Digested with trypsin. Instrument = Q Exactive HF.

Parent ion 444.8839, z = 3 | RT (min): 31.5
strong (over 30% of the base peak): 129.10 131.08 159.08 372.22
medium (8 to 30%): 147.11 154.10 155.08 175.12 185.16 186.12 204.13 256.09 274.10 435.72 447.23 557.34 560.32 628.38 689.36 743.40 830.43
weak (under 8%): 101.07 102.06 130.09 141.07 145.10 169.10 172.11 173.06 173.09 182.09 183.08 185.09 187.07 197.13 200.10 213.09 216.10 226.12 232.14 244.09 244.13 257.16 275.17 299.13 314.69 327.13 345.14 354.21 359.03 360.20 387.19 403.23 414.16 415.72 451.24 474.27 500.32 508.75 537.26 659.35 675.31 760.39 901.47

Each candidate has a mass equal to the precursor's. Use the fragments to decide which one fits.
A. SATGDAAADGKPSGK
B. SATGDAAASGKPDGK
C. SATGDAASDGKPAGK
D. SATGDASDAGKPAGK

Option D: SATGDASDAGKPAGK. Matched fragment ions of the b and y series: 9 for A, 9 for B, 13 for C and 16 for D.

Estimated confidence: confident
Annotated peaks: 129.10 y1-H2O, 130.09 y1-NH3, 131.08 a2, 141.07 b2-H2O, 145.10 int. AT-CO, 147.11 y1, 155.08 int. AT-H2O, 159.08 b2, 169.10 int. PA, 173.06 int. GD, 173.09 int. AT, 186.12 y2-H2O, 187.07 int. DA, 204.13 y2, 226.12 int. PAG, 244.09 int. GDA, 256.09 int. TGD-H2O, 257.16 y3-H2O, 274.10 int. TGD, 275.17 y3, 299.13 b4-H2O, 314.69 y7++, 345.14 int. ATGD, 354.21 y4-H2O, 372.22 y4, 414.16 b5-H2O, 415.72 y9++, 451.24 y10++, 500.32 y5, 508.75 y11++, 537.26 y12++, 557.34 y6, 628.38 y7, 743.40 y8, 830.43 y9, 901.47 y10